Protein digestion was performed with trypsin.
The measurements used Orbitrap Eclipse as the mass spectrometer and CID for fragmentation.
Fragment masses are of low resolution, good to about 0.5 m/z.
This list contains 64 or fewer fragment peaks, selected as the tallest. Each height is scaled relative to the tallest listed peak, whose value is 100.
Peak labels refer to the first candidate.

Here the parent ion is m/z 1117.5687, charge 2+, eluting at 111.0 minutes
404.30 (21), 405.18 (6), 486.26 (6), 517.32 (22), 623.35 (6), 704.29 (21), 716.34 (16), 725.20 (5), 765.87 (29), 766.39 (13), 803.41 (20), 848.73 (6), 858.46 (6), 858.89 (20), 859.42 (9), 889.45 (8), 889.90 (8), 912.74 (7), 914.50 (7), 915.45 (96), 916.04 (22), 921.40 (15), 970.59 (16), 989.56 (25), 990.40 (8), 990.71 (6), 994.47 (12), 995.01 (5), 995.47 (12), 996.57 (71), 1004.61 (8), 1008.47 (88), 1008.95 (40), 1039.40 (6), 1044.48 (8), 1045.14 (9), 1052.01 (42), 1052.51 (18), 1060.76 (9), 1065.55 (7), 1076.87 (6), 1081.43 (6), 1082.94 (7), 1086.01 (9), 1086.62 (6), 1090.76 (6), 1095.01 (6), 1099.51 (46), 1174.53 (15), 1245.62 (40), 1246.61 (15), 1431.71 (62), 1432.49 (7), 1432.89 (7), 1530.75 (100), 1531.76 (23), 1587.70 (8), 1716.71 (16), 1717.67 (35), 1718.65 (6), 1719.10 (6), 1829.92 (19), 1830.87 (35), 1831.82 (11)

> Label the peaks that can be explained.
ion	m/z
b11	1530.75
b10	1431.71
b9	1245.62
y16	1830.87
y15	1717.67
y8	989.56
b11 13C	1531.76
b2	517.32
y6	704.29
b1	404.30
y7	803.41
b14	1829.92
b13	1716.71
b8	1174.53
b9 13C	1246.61
y16 13C	1831.82
y8 13C	990.40
b12	1587.70
b6-NH3	914.50
y15 13C	1718.65
y3	405.18

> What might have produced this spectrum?
- [+304.2071]-VLPDSDDQAWVGELWSL (near certain, 99%)